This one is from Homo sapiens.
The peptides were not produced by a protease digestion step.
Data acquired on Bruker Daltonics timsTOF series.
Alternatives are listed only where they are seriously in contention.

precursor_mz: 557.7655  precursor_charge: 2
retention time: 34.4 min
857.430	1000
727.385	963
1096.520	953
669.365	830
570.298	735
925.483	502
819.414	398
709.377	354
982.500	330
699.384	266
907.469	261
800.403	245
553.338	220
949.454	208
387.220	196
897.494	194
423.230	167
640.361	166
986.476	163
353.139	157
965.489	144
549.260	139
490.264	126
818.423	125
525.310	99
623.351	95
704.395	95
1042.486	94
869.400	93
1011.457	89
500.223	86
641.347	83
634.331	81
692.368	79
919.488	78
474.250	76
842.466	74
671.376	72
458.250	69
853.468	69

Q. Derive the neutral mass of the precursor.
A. The m/z less the proton mass (1.00728), all multiplied by 2, is 1113.516 Da.

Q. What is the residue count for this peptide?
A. A total of 9 residues.

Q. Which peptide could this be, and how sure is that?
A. {"QEGMVFTRF": 0.99}

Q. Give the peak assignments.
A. y3 at 423.230 | p-NH3 2+ at 549.260 | y4 at 570.298 | y5 at 669.365 | y6 at 800.403 | y7 at 857.430 | b8 at 949.454 | y8 at 986.476

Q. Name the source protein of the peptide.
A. Putative RNA polymerase II subunit B1 CTD phosphatase RPAP2 (RPAP2, Q8IXW5), residues 575 to 583.

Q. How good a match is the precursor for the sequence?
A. Theory gives m/z 557.7711; the error is then -10.1 ppm.